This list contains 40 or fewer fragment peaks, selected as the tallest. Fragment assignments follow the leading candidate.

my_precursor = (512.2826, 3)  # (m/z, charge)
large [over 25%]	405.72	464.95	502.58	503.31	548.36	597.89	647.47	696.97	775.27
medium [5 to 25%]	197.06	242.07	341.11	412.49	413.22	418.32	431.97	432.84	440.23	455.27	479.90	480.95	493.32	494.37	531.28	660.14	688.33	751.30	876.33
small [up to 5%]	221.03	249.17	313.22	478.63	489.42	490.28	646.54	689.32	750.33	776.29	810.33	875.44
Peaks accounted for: [(597.89, "y11++"), (647.47, "y12++"), (548.36, "y10++"), (696.97, "y13++"), (464.95, "y13+++"), (405.72, "y7++"), (455.27, "y8++ or b10++"), (341.11, "b4+"), (440.23, "b5+"), (242.07, "b3+"), (493.32, "b6-H2O+"), (810.33, "y7+"), (489.42, "y4+")]
Proposed peptide: AAVVVADVPSHTNVR 99%
PTMs: none; Monoisotopic mass: 1533.8263 Da; Mass error: -0.2 ppm; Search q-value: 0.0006

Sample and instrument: Protease: trypsin. Peptides were fragmented with CID and the spectra were recorded on LTQ Orbitrap Velos. Fragments were measured at unit resolution, so match them within 0.5 m/z.